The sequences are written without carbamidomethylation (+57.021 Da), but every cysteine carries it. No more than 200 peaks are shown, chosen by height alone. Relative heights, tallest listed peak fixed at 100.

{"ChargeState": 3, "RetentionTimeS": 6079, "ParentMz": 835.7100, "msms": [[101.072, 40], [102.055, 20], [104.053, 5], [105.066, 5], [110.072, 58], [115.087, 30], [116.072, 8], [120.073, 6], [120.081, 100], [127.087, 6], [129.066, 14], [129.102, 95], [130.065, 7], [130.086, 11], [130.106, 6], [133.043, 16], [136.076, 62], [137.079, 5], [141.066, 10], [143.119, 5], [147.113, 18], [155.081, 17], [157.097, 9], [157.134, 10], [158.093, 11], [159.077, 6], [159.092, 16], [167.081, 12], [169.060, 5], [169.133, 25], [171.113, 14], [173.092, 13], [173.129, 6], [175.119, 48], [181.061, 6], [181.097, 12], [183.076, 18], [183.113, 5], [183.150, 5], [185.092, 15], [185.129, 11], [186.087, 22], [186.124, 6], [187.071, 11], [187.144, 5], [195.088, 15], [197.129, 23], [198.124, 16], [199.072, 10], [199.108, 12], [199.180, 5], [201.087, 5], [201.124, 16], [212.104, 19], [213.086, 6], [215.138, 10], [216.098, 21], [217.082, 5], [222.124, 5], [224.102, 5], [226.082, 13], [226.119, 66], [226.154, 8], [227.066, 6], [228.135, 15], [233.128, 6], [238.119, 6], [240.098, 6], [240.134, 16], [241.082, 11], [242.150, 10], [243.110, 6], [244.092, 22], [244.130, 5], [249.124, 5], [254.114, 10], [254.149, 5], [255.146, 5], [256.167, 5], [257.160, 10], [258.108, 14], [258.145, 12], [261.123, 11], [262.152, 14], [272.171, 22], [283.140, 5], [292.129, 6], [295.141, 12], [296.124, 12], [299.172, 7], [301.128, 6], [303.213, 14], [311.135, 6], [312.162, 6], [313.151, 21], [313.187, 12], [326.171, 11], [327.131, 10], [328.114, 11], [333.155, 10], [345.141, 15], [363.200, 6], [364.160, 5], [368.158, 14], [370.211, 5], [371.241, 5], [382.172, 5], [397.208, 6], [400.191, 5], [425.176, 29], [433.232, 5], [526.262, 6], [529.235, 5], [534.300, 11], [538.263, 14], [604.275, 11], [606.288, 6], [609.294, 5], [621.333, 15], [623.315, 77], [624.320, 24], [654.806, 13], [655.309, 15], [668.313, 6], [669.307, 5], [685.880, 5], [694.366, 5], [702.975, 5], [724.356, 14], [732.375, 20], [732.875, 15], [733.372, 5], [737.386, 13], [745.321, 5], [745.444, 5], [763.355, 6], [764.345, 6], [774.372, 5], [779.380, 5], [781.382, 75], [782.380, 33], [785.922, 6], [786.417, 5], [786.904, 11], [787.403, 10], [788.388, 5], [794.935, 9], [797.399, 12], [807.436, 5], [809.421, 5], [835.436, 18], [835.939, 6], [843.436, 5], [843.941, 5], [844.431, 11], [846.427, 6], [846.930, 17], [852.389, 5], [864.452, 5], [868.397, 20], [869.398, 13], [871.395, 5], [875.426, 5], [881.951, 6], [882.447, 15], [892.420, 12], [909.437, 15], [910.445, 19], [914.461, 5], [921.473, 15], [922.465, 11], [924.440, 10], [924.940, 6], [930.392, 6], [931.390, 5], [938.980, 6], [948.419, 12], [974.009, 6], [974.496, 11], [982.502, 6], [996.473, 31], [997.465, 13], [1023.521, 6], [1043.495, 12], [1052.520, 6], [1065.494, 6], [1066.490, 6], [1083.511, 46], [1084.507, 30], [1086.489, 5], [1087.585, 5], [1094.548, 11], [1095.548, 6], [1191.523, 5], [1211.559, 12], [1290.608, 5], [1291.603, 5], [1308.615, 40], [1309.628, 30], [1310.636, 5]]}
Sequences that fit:
1. QDTPSSFGQ(+0.98)FTPQSSQGTPYTSR (0.90)
2. QDTPSSFGQFTPQSSQGTPYTSR as its M+1 isotope (0.10)
Mods: deamidation on Q9
Molecular formula: C107H157N29O41
Calculated monoisotopic mass: 2504.1092 Da
Backbone bonds with an ion: 14 of 22
Precursor neutral mass: 2504.108 Da
Order not fixed by the main ion series: Q1-D2, P4-T11
Fragment annotation, assuming the first: y1 +R at 175.119, y2 +S at 262.152, y3 +T at 363.200, y4 +Y at 526.262, y5 +P at 623.315, y5 2+ at 312.162, y6 +T at 724.356, y7 +G at 781.382, y8 +Q at 909.437, y9 +S at 996.473, y10 +S at 1083.511, y11 +Q at 1211.559, y11 2+ at 606.288, y12 +P at 1308.615, y12 2+ at 654.806, b2 +QD at 244.092, b3 +T at 345.141, y1-NH3 at 158.093, y7-NH3 at 764.345, y8-NH3 at 892.420, y10-H2O at 1065.494, y10-NH3 at 1066.490, y12-H2O at 1290.608, b2-H2O at 226.082, b2-NH3 at 227.066, b3-H2O at 327.131, b3-NH3 at 328.114, b7-H2O at 745.321, a1 at 101.072, a2 at 216.098, SFG internal at 292.129, PQS-H2O internal at 295.141, PQS internal at 313.151, imm. F at 120.081, imm. Y at 136.076, imm. Y isotope at 137.079, y5 isotope at 624.320, y12 2+ isotope at 655.309, y7 isotope at 782.380, y10 isotope at 1084.507, y12-H2O isotope at 1291.603, y12 isotope at 1309.628, y12 2nd isotope at 1310.636

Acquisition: Sample source (organism): Homo sapiens. Recorded for this sample: material: peripheral blood mononuclear cells; treatment: untreated control; extract: nuclear proteins; method: Q Exactive LC-MS/MS. The proteins had been digested by trypsin. Fragment ions were generated by HCD.